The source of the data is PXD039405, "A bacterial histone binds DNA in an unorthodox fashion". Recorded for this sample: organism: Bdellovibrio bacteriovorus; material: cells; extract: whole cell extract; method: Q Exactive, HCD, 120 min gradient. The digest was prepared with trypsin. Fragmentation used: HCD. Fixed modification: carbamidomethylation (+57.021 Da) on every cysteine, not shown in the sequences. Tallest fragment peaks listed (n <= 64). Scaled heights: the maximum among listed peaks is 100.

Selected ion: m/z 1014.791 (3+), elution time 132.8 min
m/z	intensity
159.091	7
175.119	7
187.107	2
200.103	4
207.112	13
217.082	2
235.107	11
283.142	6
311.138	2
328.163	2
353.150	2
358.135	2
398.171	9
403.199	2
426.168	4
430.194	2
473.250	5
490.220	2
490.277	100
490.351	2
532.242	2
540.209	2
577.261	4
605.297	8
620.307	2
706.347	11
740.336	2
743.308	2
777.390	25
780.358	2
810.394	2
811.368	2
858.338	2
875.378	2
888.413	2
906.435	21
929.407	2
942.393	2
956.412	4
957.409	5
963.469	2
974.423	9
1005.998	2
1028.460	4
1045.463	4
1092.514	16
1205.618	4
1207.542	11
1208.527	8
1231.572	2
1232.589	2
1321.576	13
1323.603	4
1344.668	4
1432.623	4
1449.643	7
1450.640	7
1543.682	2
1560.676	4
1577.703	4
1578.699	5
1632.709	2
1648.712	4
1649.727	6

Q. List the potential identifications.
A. SFYFDTNVAYSVAQQNDWEATDPAFR, very high, 99%

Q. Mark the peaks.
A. y_1 175.119, y_4 490.277, y_5 605.297, y_6 706.347, y_7 777.390, y_8 906.435, y_9 1092.514, y_10 1207.542, y_11 1321.576, y_12 1449.643, y_13 1577.703, y_14 1648.712, b_2 235.107, b_3 398.171, b_8 974.423, b_9 1045.463, b_10 1208.527, y_4-NH3 473.250, y_8-H2O 888.413, y_12-NH3 1432.623, y_13-NH3 1560.676, y_13-H2O^2 780.358, b_6-H2O 743.308, b_7-NH3 858.338, b_8-H2O 956.412, b_8-NH3 957.409, a_2 207.112, int. SV 187.107, int. AQ 200.103, int. DT 217.082, int. FY-CO 283.142, int. FY 311.138, int. AQQ 328.163, int. QND 358.135, int. YFD 426.168, int. DTNV 430.194, imm(W) 159.091, y_12 13C 1450.640, y_13 13C 1578.699, y_14 13C 1649.727

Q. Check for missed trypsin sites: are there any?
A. Missed cleavages: none.